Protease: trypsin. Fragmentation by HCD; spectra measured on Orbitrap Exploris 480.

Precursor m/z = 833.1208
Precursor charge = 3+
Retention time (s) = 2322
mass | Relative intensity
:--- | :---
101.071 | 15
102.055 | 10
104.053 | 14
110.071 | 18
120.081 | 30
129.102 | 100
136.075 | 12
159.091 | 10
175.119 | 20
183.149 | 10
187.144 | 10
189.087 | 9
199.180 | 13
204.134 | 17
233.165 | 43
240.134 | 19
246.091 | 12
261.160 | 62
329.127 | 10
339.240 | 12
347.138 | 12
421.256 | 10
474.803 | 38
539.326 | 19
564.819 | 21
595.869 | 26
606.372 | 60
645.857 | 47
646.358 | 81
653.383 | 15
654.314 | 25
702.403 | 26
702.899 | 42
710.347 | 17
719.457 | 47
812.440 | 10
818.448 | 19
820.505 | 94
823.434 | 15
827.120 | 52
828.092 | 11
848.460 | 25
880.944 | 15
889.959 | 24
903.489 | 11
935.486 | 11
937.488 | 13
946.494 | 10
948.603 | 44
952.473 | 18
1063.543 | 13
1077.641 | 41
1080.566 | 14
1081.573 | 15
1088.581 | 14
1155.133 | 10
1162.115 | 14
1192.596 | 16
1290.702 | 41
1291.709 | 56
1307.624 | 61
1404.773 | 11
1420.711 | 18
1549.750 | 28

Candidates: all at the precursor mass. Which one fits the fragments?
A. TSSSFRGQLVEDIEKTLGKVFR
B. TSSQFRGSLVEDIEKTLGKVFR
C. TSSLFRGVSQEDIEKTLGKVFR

Option C, TSSLFRGVSQEDIEKTLGKVFR. Ion matches (b and y): 23 for A, 23 for B and 26 for C.

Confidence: 0.99
Annotation: 175.119 (y1); 421.256 (y3); 606.372 (y5); 719.457 (y6); 820.505 (y7); 948.603 (y8); 474.803 (y8++); 1077.641 (y9); 539.326 (y9++); 595.869 (y10++); 653.383 (y11++); 903.489 (y16++); 1155.133 (y20++); 189.087 (b2); 848.460 (b8); 935.486 (b9); 1063.543 (b10); 1192.596 (b11); 1307.624 (b12); 654.314 (b12++); 1420.711 (b13); 1549.750 (b14); 889.959 (b16++); 946.494 (b17++); 1088.581 (b20++); 1162.115 (b21++); 880.944 (b16-H2O++); 937.488 (b17-H2O++); 827.120 (p-H2O+++); 233.165 (int. LF-CO); 261.160 (int. LF); 101.071 (imm Q); 102.055 (imm E); 120.081 (imm F)